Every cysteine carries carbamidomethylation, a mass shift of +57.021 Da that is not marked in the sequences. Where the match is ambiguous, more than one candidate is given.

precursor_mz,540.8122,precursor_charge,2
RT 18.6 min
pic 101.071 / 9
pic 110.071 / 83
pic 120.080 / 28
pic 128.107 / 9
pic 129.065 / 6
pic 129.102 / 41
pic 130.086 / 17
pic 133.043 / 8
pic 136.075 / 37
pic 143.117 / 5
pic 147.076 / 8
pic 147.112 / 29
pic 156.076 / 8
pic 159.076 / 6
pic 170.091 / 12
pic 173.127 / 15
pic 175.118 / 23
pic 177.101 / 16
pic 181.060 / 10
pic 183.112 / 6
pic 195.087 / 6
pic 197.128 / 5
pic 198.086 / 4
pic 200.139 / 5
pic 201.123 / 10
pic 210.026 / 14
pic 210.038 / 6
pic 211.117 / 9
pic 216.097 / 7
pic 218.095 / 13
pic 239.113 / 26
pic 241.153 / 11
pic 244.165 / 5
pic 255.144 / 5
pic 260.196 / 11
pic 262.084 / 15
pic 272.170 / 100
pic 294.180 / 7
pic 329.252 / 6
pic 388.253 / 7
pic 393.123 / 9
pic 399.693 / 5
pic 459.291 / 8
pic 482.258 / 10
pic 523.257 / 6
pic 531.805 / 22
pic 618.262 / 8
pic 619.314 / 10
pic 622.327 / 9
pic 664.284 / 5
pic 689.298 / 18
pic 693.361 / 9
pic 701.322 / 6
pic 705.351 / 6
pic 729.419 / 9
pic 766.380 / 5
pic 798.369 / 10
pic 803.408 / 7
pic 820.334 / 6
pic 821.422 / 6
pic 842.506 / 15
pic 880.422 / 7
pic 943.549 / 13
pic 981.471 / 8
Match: HTLGNVAQLK, probability 0.99
Formula: C47H81N15O14
Precursor mass error: +1.0 ppm
Bonds covered: 8 of 9
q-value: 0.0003
Protein match: Microtubule-associated protein 1B-like (LOC116297751, A0A6P8IAZ9)
Measured neutral mass: 1079.610 Da
Order not fixed by the main ion series: G4-N5
Annotated peaks:
101.07 imm. Q
110.07 imm. H
129.10 y(1)-H2O
130.09 y(1)-NH3
147.11 y(1)
211.12 a(2)
239.11 b(2)
260.20 y(2)
388.25 y(3)
459.29 y(4)
523.26 b(5)
531.81 precursor-H2O 2+
622.33 b(6)
693.36 b(7)
729.42 y(7)
803.41 b(8)-H2O
821.42 b(8)
842.51 y(8)
943.55 y(9)
Likely also present: VTNFHTSFK [z=2] - b(2) 201.12, y(2) 294.18, y(4) 482.26, y(5) 619.31, y(6) 766.38, y(7) 880.42, y(8) 981.47

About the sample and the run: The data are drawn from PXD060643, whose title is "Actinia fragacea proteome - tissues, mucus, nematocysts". The sample was taken from Actinia fragacea. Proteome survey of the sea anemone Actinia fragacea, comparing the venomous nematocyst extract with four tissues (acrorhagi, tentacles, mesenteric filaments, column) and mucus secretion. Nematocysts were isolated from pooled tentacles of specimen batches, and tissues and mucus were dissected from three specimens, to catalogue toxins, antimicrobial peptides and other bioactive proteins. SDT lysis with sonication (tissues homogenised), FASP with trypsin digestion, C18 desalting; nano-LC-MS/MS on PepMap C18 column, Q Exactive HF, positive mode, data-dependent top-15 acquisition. Peptides were generated by digestion with trypsin. Mass spectrometer: Q Exactive HF.